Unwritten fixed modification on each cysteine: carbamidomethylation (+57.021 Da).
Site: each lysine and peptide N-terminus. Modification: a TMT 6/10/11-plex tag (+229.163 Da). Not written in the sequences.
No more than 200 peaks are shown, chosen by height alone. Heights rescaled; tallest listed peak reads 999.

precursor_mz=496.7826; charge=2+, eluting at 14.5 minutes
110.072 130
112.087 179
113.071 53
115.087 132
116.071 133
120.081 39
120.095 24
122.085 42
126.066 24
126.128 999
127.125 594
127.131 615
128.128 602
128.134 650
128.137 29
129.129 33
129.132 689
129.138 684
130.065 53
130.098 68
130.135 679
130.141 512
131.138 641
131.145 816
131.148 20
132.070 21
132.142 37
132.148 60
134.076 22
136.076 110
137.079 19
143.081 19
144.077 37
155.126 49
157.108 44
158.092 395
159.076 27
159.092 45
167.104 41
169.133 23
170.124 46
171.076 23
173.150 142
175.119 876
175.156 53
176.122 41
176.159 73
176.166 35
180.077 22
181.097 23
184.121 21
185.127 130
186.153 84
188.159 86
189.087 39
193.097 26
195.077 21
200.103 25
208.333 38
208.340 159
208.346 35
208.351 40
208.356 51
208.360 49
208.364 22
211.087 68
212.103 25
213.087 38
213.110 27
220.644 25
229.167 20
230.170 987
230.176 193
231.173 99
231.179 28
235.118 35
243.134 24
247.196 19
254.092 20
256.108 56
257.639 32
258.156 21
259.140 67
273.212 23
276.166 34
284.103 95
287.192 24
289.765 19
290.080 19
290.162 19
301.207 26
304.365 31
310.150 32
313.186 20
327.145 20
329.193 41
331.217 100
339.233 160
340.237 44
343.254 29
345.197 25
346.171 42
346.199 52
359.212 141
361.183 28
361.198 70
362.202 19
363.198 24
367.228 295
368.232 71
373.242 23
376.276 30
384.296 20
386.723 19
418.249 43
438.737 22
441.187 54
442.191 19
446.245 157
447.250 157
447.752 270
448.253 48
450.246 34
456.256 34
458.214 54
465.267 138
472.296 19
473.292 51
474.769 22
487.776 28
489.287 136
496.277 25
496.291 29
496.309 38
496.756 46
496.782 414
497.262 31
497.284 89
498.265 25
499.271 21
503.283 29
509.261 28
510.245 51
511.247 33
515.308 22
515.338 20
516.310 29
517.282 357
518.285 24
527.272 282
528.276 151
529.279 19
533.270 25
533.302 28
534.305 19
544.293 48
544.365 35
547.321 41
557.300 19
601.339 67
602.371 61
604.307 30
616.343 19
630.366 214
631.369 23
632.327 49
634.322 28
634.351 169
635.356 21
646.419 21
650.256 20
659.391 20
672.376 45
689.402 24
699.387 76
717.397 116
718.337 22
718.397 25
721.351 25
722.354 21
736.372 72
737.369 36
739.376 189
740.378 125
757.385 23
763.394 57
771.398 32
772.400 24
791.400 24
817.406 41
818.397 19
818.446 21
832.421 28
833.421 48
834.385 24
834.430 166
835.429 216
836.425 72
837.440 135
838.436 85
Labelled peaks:
175.119,y1 +R
276.166,y2 +T
363.198,y3 +S
547.321,y5 +AL
634.351,y6 +S
359.212,b1 +E
446.245,b2 +S
517.282,b3 +A
630.366,b4 +L
717.397,b5 +S
818.446,b6 +T
157.108,y1-H2O
158.092,y1-NH3
258.156,y2-H2O
259.140,y2-NH3
346.171,y3-NH3
616.343,y6-H2O
699.387,b5-H2O
331.217,a1
418.249,a2
489.287,a3
602.371,a4
689.402,a5
487.776,p-H2O 2+
496.782,p 2+
112.087,imm R-NH3
230.170,tag ion
126.128,reporter ion
127.125,reporter ion
127.131,reporter ion
128.128,reporter ion
128.134,reporter ion
128.137,reporter ion
129.129,reporter ion
129.132,reporter ion
129.138,reporter ion
130.135,reporter ion
130.141,reporter ion
131.138,reporter ion
131.145,reporter ion
131.148,reporter ion
176.122,y1 isotope
231.173,tag ion isotope
497.284,p 2+ isotope
518.285,b3 isotope
631.369,b4 isotope
635.356,y6 isotope
718.397,b5 isotope
Interpretation: ESALSTR [99%]
Modifications: only the fixed ones
Elemental formula: C38[13C]4H74N11[15N]O15
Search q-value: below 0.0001
Source protein: Pleckstrin homology domain-containing family G member 3 (PLEKHG3, A1L390)
Position in protein: 706-712
Taxon: Homo sapiens
Residues whose order the peaks leave open: none

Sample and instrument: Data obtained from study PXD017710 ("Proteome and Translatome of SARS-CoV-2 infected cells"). Source organism: Homo sapiens. The sample: run type: fraction series; material: cells; fraction: 2. Enzyme: trypsin. Data were collected with HCD fragmentation on Q Exactive HF.